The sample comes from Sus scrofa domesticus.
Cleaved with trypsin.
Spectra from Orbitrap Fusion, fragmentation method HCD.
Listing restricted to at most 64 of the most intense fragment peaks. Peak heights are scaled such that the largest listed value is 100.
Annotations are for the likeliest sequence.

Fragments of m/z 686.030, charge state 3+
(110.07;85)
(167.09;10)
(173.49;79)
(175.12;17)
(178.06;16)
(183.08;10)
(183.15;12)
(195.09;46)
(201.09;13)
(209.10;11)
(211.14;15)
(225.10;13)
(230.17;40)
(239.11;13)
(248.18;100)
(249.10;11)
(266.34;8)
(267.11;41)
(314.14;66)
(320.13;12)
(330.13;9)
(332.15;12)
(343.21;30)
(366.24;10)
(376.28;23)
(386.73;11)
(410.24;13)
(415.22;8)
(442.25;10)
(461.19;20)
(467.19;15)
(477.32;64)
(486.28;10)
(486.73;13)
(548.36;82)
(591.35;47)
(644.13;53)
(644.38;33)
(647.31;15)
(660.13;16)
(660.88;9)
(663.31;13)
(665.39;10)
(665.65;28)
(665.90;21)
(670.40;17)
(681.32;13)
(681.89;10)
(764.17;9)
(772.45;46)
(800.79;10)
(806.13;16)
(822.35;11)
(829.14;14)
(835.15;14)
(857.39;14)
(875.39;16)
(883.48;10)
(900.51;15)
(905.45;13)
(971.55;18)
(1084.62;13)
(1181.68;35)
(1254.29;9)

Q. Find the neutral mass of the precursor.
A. The neutral mass is 2055.068 Da, from (m/z − 1.00728) × 3.

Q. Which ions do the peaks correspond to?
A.
immonium H	110.07
y_3	548.36
b_3-H2O	314.14
y_2	477.32
y_9++	591.35
y_5	772.45
b_2	195.09
int(HE)	267.11
cleaved tag	230.17
y_9	1181.68
y_4++	343.21
y_1	376.28
b_4	461.19
y_7	971.55
b_8	875.39
y_6	900.51
int(HEAE)	467.19
int(PL)	211.14
b_8-H2O	857.39
int(HE-CO)	239.11
int(SH)	225.10
int(EA)	201.09
y_8	1084.62
int(PLAQ)	410.24
b_9++	486.73
int(PL-CO)	183.15
b_3	332.15
int(HA)	209.10
int(HE-H2O)	249.10
y_5++	386.73
int(EA-H2O)	183.08
y_7++	486.28
y_6-NH3	883.48
y_6-NH3++	442.25
a_2	167.09
int(EAE)	330.13
int(AELT)	415.22

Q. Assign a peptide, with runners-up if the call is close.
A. GHHEAELTPLAQSHATK[TMT6plex] [99%]

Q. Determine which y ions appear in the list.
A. y1, y2, y3, y4, y5, y6, y7, y8 and y9.

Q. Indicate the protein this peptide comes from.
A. Myoglobin (MB, P02189), residues 81 to 97 (shared; other genes: 4).